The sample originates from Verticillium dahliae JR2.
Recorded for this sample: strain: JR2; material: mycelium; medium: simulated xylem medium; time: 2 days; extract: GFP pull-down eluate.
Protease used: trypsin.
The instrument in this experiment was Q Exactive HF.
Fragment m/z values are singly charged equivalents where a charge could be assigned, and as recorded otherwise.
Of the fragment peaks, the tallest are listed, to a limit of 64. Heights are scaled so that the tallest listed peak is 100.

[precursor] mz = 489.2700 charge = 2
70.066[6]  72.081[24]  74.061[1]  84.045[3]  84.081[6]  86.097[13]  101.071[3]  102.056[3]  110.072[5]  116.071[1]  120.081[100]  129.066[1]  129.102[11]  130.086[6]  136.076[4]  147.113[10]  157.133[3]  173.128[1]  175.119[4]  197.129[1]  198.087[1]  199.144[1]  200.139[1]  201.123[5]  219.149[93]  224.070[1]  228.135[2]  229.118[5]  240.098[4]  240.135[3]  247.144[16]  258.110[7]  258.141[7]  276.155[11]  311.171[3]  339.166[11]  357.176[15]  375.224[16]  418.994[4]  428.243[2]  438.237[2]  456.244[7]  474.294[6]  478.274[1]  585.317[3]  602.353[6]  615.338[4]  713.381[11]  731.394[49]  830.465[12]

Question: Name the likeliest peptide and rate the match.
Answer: FVEQVVEK
Confidence in the match: very high, 99%

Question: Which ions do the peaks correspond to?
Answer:
- y1, 147.11
- y2, 276.16
- y3, 375.22
- y4, 474.29
- y5, 602.35
- y6, 731.39
- y7, 830.47
- b2, 247.14
- y1-H2O, 129.10
- y1-NH3, 130.09
- y2-H2O, 258.14
- y6-H2O, 713.38
- a2, 219.15
- VV internal, 199.14
- QV-CO internal, 200.14
- VE-CO internal, 201.12
- QV internal, 228.14
- VE internal, 229.12
- EQ-H2O internal, 240.10
- EQ internal, 258.11
- VEQ-H2O internal, 339.17
- VEQ internal, 357.18
- VEQV internal, 456.24
- immonium V, 72.08
- immonium E-H2O, 84.05
- immonium K-NH3, 84.08
- immonium Q, 101.07
- immonium E, 102.06
- immonium F, 120.08

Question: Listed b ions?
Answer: b2.

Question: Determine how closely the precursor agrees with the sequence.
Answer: With a calculated m/z of 489.2687, the error comes to +2.6 ppm.

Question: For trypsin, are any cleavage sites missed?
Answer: Missed sites: 0.